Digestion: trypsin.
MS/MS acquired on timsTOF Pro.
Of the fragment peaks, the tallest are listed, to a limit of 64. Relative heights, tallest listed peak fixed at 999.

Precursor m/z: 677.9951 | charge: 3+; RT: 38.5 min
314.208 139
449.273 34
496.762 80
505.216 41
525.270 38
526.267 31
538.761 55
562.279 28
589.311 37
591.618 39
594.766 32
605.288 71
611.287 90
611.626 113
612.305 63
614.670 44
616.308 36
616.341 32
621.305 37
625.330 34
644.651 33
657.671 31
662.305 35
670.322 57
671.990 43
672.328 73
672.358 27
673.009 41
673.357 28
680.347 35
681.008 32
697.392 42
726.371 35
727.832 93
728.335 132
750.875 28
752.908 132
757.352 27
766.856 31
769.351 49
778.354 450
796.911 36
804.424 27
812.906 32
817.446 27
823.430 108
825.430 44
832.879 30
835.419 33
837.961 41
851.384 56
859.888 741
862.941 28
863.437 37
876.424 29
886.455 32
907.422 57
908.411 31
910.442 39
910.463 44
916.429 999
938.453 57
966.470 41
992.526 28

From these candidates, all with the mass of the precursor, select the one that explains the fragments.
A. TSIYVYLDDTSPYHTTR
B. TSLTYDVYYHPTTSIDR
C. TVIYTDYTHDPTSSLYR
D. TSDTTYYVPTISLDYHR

Candidate C.

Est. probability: 99%
Ions assigned:
314.208 b3
538.761 b9-H2O++
611.287 y15+++
611.626 y15+++ iso1
625.330 y5
670.322 y11++
671.990 p-H2O+++
672.328 p-H2O+++ iso1
726.371 y6
727.832 y12++
728.335 y12++ iso1
769.351 y13-H2O++
778.354 y13++
823.430 y7
859.888 y14++
907.422 y15-H2O++
916.429 y15++
938.453 y8